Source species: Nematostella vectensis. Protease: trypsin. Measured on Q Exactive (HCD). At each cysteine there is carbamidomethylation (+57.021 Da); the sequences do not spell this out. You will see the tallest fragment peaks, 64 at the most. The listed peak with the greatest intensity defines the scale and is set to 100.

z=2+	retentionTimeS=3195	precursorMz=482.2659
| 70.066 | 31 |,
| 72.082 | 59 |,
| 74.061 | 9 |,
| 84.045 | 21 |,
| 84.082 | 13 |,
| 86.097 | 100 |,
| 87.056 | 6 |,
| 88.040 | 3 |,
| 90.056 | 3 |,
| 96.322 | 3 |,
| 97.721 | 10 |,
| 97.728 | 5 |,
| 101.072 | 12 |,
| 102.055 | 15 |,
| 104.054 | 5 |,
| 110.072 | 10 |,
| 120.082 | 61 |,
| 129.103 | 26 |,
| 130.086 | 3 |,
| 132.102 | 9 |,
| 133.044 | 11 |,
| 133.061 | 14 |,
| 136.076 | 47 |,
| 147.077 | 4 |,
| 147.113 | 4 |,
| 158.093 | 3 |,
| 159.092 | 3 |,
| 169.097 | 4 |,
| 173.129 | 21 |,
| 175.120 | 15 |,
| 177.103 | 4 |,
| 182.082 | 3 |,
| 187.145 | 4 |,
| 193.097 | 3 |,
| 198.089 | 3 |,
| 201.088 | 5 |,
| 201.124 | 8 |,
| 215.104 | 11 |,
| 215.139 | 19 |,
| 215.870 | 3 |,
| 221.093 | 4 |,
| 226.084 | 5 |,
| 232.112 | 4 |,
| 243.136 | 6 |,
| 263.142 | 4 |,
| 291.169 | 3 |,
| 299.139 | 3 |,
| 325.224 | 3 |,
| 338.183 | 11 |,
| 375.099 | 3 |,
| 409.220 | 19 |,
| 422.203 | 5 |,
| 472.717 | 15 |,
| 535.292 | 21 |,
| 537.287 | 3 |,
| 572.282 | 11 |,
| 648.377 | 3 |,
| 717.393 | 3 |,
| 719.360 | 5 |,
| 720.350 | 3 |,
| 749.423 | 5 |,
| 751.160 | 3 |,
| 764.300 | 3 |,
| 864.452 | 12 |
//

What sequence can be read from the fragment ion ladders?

The neutral mass is 962.517 Da for the 2+ precursor at m/z 482.2659.

From the C-terminus, the y series, with water plus one proton (19.018) as its origin:
y1 147.113: +128.095 = K
y3 291.169: +144.056 = a mass that would fit G + S
y4 422.203: +131.034 = M
y5 535.292: +113.089 = L/I
y6 648.377: +113.085 = L/I
y7 749.423: +101.046 = T
y8 864.452: +115.029 = D
From the last y ion up to MH+: 99.07 = V

So far the sequence reads VDTLLM(144.056 Da)K, with masses in place of the unread parts. Any L could be I.

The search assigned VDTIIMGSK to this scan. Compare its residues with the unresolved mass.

144.056: GS, 144.053 by calculation
Total: 962.511 Da calculated, 962.517 Da from the precursor.

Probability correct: 99%
Fragment matches:
y1 147.113
y3 291.169
y4 422.203
y5 535.292
y6 648.377
y7 749.423
y8 864.452
b2 215.104
y1-H2O 129.103
y1-NH3 130.086
imm(V) 72.082
imm(T) 74.061
imm(K-NH3) 84.082
imm(L/I) 86.097
imm(D) 88.040
imm(M) 104.054